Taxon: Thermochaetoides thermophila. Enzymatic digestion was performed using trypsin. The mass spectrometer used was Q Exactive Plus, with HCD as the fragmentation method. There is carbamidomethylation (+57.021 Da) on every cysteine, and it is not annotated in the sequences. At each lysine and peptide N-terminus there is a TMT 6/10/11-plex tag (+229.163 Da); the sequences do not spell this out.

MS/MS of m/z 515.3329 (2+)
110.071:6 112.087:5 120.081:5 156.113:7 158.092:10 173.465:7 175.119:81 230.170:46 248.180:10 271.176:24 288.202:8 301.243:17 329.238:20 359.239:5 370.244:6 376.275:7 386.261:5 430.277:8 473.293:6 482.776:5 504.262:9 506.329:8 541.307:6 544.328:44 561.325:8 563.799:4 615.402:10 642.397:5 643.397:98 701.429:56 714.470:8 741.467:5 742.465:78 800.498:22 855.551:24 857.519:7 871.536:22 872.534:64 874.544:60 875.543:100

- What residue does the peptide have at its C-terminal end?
  R (arginine).

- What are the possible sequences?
  1. VGSAVVLR: 99%

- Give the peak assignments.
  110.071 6 ?
112.087 5 imm R-NH3
120.081 5 ?
156.113 7 ?
158.092 10 y(1)-NH3
173.465 7 ?
175.119 81 y(1)
230.170 46 cleaved tag
248.180 10 ?
271.176 24 y(2)-NH3
288.202 8 y(2)
301.243 17 a(1)
329.238 20 b(1)
359.239 5 ?
370.244 6 y(3)-NH3
376.275 7 ?
386.261 5 b(2)
430.277 8 ?
473.293 6 b(3)
482.776 5 ?
504.262 9 ?
506.329 8 parent-H2O^2+
541.307 6 ?
544.328 44 b(4)
561.325 8 ?
563.799 4 ?
615.402 10 a(5)
642.397 5 ?
643.397 98 b(5)
701.429 56 y(7)
714.470 8 a(6)
741.467 5 ?
742.465 78 b(6)
800.498 22 ?
855.551 24 b(7)
857.519 7 ?
871.536 22 ?
872.534 64 ?
874.544 60 ?
875.543 100 ?

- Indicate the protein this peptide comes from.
  Dtdp-4-dehydrorhamnose reductase-like protein (CTHT_0028600, G0S7S0, Chaetomium thermophilum), residues 159 to 166.

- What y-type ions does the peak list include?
  y1, y2 and y7.

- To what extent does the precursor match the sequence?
  Theoretical m/z = 515.3345, thus error = -3.2 ppm.